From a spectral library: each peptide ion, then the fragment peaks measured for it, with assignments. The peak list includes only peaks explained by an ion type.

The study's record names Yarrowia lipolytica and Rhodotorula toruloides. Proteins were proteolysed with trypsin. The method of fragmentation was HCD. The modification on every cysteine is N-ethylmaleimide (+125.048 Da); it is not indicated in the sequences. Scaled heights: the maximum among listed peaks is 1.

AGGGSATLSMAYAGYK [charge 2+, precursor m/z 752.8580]
129.066  0.050 <b2>
129.102  0.037 <y1-H2O>
130.086  0.035 <y1-NH3>
136.075  0.042 <Imm-Y>
147.112  0.060 <y1>
186.087  0.044 <b3>
202.082  0.032 <internal GGS>
215.114  0.042 <a4>
243.109  0.075 <b4>
259.104  0.040 <internal GGGS>
310.176  0.057 <y2>
312.130  0.141 <b5-H2O>
330.141  0.097 <b5>
367.198  0.187 <y3>
373.185  0.042 <a6>
383.168  0.189 <b6-H2O>
401.178  0.069 <b6>
438.234  0.227 <y4>
484.216  0.172 <b7-H2O>
502.222  0.040 <b7>
579.291  0.075 <y11-H2O++>
597.299  0.113 <b8-H2O>
601.299  0.205 <y5>
615.311  0.034 <b8>
672.336  0.204 <y6>
679.827  0.058 <y14-H2O++>
708.334  0.063 <y15-H2O++>
743.853  0.170 <prec-H2O++>
803.376  0.312 <y7>
890.407  1.000 <y8>
1003.491  0.624 <y9>
1086.535  0.033 <y10-H2O>
1104.537  0.893 <y10>
1157.569  0.046 <y11-H2O>
1175.576  0.414 <y11>
1244.608  0.043 <y12-H2O>
1262.608  0.141 <y12>
1319.637  0.036 <y13>
Assignment confidence: confident, 99%

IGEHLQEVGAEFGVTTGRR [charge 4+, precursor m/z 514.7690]
110.070  0.049 <Imm-H>
120.080  0.074 <Imm-F>
173.128  0.082 <internal VT-CO>
175.118  0.071 <y1>
201.123  0.041 <internal VT>
324.129  0.041 <internal GEH>
373.717  0.052 <y7++>
404.204  0.069 <b7++>
437.213  0.052 <b4>
447.250  0.179 <y8++>
470.257  0.040 <internal LQEV>
511.772  0.135 <y9++>
547.292  0.134 <y10++>
575.802  1.000 <y11++>
586.307  0.084 <y16+++>
625.335  0.188 <y12++>
629.324  0.044 <y17+++>
648.329  0.539 <y18+++>
678.356  0.045 <b6>
689.858  0.109 <y13++>
753.887  0.130 <y14++>
779.405  0.029 <a7>
807.400  0.232 <b7>
810.425  0.059 <y15++>
Assignment confidence: confident, 99%

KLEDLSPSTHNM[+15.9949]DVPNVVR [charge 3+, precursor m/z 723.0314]
175.119  0.053 <y1>
292.680  0.187 <y5++>
371.231  0.050 <b3>
486.256  0.054 <b4>
584.355  1.000 <y5>
599.341  0.120 <b5>
668.365  0.069 <b6-H2O>
683.425  0.232 <y6>
685.331  0.055 <b12++>
686.374  0.310 <b6>
732.853  0.051 <y13-NH3++>
734.328  0.066 <b13-NH3++>
741.368  0.253 <y13++>
742.842  0.074 <b13++>
784.879  0.051 <y14++>
798.451  0.325 <y7>
870.458  0.064 <b8>
1179.562  0.052 <y10-NH3>
1484.673  0.053 <b13>
Assignment confidence: fairly confident, 95%
Other contenders: KLEDLSPSTH[+15.9949]NMDVPNVVR, doubtful, 5%